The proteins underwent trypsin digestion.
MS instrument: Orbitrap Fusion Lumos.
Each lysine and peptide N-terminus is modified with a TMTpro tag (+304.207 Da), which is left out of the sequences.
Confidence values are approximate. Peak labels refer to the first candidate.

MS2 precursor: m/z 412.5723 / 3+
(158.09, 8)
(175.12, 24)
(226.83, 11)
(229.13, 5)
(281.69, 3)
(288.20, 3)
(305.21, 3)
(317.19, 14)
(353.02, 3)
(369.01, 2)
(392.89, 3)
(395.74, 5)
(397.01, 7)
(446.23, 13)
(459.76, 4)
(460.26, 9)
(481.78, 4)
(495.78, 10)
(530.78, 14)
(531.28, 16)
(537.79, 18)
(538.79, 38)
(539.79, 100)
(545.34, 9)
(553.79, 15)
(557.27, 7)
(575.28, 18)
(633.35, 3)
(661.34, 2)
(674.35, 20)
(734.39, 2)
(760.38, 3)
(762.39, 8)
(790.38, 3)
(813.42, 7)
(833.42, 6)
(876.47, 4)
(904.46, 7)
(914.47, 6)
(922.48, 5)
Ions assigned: {"y1+ +R": 175.12, "y3+ +AA": 317.19, "y4+ +Q(+0.98)": 446.23, "y5+ +E": 575.28, "y6+ +V": 674.35, "b2++ +TR": 281.69, "b4++ +VE": 395.74, "b5++ +Q(+0.98)": 460.26, "b6++ +A": 495.78, "y1-NH3+": 158.09, "y2-NH3+": 229.13, "y5-H2O+": 557.27, "y7-NH3+": 813.42, "b2-NH3+": 545.34, "intact tag": 305.21}
Possible sequences:
#1 TRVEQ(+0.98)AAR (0.99)
Chemical formula: C45[13C]7H91N15[15N]2O17 | Monoisotopic mass: 1234.6954 Da | Precursor error: -0.3 ppm | Matched intensity: 35% | Bonds covered: 6 of 7 | Order taken from the database: T1-R2